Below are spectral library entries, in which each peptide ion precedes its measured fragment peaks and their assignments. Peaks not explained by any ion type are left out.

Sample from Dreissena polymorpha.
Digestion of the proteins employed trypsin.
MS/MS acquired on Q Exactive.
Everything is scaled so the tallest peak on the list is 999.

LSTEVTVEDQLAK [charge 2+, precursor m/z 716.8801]
129.102 108 y1-H2O
147.113 71 y1
173.128 238 a2
183.113 144 b2-H2O
201.123 316 b2
203.102 148 int. TE-CO
213.087 164 int. TE-H2O
218.150 147 y2
229.118 130 int. EV
231.097 427 int. TE
244.093 65 int. DQ
284.160 253 b3-H2O
300.120 156 int. STE-H2O
312.156 139 int. TEV-H2O
318.130 139 int. STE
330.166 124 int. TEV
331.235 125 y3
373.135 71 int. EDQ
413.203 194 b4-H2O
417.196 64 int. STEV
431.213 95 b4
442.267 68 y4-NH3
459.291 148 y4
574.321 188 y5
686.341 87 y6-NH3
703.361 375 y6
802.430 355 y7
903.477 999 y8
1002.548 419 y9
1131.598 131 y10
1232.629 69 y11
1319.678 59 y12
ID confidence: firm

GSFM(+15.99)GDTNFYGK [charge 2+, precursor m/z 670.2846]
120.081 999 Imm-F
129.102 761 y1-H2O
130.087 155 y1-NH3
136.075 324 Imm-Y
147.113 198 y1
186.123 94 y2-H2O
204.134 352 y2
274.118 289 b3-H2O
292.129 88 b3
367.197 259 y3
514.265 87 y4
729.356 141 y6
844.379 70 y7
901.403 395 y8
984.433 128 y9-CH4SO
1048.433 95 y9
ID confidence: firm

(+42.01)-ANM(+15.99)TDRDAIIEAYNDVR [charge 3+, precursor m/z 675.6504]
158.092 48 y1-NH3
175.119 199 y1
215.139 129 int. IE-CO
228.097 64 b2
243.134 207 int. IE
274.187 999 y2
314.171 46 int. IEA
389.214 64 y3
431.671 111 b7++
486.230 64 y4-NH3
503.257 174 y4
666.320 433 y5
720.337 27 y6-NH3
737.357 655 y6
798.335 98 b7-CH4SO
848.393 111 y7-H2O
862.335 267 b7
866.400 750 y7
869.378 164 b8-CH4SO
905.376 104 a8
933.373 840 b8
979.484 393 y8
982.464 228 b9-CH4SO
1018.464 219 a9
1046.456 852 b9
1092.573 48 y9
1095.549 43 b10-CH4SO
1159.546 111 b10
ID confidence: firm

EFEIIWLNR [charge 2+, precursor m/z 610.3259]
86.097 990 Imm-L/I
102.055 390 a1
120.081 440 Imm-F
159.091 124 Imm-W
175.119 334 y1
243.133 108 int. EI
249.123 649 a2
259.108 366 b2-H2O
272.135 99 y2-NH3
277.119 227 b2
289.162 169 y2
388.149 348 b3-H2O
402.245 306 y3
406.159 184 b3
501.236 103 b4-H2O
588.325 942 y4
701.409 999 y5
814.490 374 y6
943.538 394 y7
ID confidence: firm